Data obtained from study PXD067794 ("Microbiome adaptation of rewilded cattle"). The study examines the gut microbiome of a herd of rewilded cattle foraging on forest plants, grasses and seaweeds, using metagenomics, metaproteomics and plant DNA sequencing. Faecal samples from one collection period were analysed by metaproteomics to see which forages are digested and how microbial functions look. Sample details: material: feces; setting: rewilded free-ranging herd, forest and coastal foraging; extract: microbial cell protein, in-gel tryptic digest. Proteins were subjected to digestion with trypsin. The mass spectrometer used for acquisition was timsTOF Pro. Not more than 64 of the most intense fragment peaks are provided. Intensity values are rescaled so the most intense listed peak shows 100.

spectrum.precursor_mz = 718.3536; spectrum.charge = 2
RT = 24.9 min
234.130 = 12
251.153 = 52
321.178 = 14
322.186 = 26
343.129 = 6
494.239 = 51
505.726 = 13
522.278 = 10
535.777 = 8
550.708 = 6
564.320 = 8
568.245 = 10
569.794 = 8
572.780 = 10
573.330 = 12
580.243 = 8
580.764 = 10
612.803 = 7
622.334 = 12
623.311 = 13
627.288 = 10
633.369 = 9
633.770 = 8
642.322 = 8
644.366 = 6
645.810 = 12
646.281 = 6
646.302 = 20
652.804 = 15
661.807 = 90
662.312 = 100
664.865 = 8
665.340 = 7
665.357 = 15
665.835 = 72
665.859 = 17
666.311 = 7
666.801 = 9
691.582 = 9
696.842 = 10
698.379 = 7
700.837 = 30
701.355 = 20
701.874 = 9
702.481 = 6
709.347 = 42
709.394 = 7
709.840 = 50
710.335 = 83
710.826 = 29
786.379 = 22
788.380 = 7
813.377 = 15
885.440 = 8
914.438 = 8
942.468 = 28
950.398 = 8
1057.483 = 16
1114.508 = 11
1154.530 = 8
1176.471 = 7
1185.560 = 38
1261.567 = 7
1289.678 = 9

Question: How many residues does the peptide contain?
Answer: 13 residues long.

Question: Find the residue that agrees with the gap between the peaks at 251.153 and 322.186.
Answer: It works out to 71.033, which fits alanine (A) (residue mass 71.037).

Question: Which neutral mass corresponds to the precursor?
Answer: Result 1434.693 Da; calc: (m/z − 1.00728) × 2.

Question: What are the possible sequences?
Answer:
1. LHAGN[+0.9840]GVYTFNNK [99%]

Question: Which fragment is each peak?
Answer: 251.153 = b2, 322.186 = b3, 494.239 = b5, 623.311 = y5, 652.804 = y12-H2O^2, 661.807 = y12^2, 662.312 = y12^2+i, 709.347 = parent-H2O^2, 709.840 = parent-NH3^2, 710.335 = parent-NH3^2+i, 786.379 = y6, 813.377 = b8, 885.440 = y7, 914.438 = b9, 942.468 = y8, 1057.483 = y9, 1114.508 = y10, 1185.560 = y11